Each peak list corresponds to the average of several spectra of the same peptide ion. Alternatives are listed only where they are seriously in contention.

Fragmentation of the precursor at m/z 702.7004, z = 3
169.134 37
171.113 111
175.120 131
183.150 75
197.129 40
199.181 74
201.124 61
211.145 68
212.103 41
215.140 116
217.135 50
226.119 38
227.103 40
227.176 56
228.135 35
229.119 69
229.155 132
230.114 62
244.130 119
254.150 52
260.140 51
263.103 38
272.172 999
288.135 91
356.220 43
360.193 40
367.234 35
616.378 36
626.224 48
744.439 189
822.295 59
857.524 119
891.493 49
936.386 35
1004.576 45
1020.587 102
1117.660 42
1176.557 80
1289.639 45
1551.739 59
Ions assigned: {"y1": 175.120, "y2": 272.172, "b2": 171.113, "b10-NH3": 1176.557}
Call: GIIDFLNQYEEAVKVDPR
P(correct): 0.60

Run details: organism=Escherichia coli. How were the ions fragmented? By HCD.